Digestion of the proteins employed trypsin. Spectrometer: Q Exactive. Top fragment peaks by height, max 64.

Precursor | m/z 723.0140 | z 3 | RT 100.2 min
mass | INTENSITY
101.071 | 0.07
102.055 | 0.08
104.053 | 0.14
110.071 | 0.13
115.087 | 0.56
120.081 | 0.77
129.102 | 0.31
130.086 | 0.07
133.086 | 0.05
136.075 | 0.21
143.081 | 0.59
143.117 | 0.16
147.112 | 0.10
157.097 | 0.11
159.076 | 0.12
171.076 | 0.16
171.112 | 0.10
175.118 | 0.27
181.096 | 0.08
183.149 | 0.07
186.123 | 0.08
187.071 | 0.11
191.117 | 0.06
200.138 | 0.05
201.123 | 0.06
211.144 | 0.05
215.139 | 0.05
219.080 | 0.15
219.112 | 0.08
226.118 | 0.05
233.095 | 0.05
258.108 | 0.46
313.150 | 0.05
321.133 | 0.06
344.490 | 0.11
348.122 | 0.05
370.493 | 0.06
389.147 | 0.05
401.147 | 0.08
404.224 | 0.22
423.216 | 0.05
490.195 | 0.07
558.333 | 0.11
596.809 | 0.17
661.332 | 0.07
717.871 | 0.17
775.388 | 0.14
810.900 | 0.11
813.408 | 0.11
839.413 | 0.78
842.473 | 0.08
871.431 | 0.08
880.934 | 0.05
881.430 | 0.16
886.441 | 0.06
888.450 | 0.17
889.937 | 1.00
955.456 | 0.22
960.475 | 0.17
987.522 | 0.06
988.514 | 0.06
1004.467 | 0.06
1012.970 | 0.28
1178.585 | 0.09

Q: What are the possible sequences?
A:
1. AADMTGADIEAMTRSIEGTAR [0.90]

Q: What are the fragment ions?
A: 102.055 Imm-E; 104.053 Imm-M; 115.087 a2; 143.081 b2; 159.076 internal TG; 175.118 y1; 187.071 internal AD; 201.123 internal SI; 233.095 internal MT; 258.108 b3; 348.122 internal DMT; 389.147 b4; 404.224 y4; 490.195 b5; 596.809 y11++; 661.332 y12++; 717.871 y13++; 775.388 y14++; 810.900 y15++; 839.413 y16++; 880.934 y17-H2O++; 881.430 y17-NH3++; 889.937 y17++; 955.456 y18++; 1012.970 y19++
Probably co-isolated: ERIEGVEFFAVNTDAQALR/3 at m/z 722.37, with 558.333 y5; 813.408 b7; 888.450 y8; 960.475 b8; 987.522 y9; 1178.585 b10